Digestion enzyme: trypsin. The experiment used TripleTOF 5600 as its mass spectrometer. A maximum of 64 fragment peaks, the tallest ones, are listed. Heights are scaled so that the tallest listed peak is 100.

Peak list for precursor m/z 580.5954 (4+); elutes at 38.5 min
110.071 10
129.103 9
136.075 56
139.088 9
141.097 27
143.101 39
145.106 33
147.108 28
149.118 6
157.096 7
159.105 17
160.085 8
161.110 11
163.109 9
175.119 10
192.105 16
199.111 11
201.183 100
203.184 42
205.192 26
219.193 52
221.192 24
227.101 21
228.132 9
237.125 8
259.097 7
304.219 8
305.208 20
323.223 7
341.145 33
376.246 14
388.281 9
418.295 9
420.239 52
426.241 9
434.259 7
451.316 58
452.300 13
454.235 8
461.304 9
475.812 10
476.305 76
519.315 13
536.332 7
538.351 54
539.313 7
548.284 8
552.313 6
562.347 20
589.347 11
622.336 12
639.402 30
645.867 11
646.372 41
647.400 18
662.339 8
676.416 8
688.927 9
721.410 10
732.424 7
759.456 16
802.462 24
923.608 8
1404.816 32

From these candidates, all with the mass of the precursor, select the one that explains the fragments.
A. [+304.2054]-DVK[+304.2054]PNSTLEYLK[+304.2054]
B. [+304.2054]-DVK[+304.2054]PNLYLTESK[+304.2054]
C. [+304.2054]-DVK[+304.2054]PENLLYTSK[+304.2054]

Choice C, [+304.2054]-DVK[+304.2054]PENLLYTSK[+304.2054]. Matching b and y ions: 5 for A, 5 for B and 11 for C.

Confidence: very high
Fragment annotation: 136.075 = Y immonium; 341.145 = internal PEN; 420.239 = b1; 451.316 = y1; 476.305 = b3 2+; 519.315 = b2; 538.351 = y2; 589.347 = b5 2+; 639.402 = y3; 646.372 = b6 2+; 759.456 = b8 2+; 802.462 = y4; 923.608 = a3; 1404.816 = b7